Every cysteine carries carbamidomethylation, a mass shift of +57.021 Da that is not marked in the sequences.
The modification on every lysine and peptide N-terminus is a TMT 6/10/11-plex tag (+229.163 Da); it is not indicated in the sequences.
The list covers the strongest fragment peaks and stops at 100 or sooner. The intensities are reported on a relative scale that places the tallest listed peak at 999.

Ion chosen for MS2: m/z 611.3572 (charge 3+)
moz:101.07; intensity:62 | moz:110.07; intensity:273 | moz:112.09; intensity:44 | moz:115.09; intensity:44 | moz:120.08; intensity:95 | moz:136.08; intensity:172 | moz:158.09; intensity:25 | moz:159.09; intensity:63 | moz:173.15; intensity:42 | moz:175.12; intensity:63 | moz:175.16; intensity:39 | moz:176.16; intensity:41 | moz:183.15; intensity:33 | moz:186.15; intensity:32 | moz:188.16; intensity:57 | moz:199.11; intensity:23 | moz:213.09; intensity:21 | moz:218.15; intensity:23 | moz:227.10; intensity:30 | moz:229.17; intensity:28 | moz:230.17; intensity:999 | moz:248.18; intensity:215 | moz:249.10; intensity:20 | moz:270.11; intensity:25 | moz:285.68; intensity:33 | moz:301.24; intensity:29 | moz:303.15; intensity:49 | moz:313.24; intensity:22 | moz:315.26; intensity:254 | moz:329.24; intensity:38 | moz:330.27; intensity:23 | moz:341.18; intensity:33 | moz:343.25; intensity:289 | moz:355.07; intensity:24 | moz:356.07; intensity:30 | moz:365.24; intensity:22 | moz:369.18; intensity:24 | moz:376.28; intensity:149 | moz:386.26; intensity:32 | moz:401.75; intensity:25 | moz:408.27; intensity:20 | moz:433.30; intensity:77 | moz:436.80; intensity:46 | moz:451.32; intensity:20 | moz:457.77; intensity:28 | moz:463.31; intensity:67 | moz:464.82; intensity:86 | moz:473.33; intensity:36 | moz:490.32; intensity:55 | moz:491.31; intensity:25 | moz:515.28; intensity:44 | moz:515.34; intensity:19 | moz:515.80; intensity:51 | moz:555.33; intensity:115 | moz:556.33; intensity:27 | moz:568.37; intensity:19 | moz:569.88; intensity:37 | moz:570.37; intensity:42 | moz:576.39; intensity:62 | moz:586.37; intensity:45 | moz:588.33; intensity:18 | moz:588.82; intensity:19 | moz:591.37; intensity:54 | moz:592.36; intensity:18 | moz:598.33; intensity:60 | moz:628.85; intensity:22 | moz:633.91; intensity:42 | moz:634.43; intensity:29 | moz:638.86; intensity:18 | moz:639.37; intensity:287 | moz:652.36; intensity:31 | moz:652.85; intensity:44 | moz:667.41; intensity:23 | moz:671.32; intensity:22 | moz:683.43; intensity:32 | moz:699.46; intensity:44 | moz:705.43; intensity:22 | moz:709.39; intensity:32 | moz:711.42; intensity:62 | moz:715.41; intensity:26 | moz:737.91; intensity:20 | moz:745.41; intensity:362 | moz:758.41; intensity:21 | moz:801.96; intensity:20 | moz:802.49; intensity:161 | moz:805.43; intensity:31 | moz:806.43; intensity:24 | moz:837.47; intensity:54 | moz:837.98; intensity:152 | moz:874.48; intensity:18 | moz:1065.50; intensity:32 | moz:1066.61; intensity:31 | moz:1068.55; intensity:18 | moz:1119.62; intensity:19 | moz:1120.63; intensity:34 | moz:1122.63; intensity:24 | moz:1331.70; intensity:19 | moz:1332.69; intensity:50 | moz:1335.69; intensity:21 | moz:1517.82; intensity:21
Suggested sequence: IPN[Deamidated]GVYRPELSK, probability 0.90
Mass error: -6.1 ppm
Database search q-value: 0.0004
Species: Bos taurus
Order not fixed by the main ion series: P2-N3, G4-V5, Y6-R7
Fragment assignments: 376.28 [y1] | 463.31 [y2] | 576.39 [y3] | 705.43 [y4] | 802.49 [y5] | 401.75 [y5^2+] | 639.37 [y9^2+] | 745.41 [y11^2+] | 343.25 [b1] | 555.33 [b3] | 711.42 [b5] | 515.80 [b7^2+] | 628.85 [b9^2+] | 315.26 [a1] | 683.43 [a5] | 270.11 [int(PN[Deamidated]G)] | 369.18 [int(PN[Deamidated]GV)] | 112.09 [imm. R-NH3] | 136.08 [imm. Y] | 230.17 [whole tag]

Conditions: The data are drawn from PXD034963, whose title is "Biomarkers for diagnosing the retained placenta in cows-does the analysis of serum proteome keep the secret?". The biological material was derived from Bos taurus. The peptides come from proteins digested with trypsin. Mass spectrometer: Q Exactive.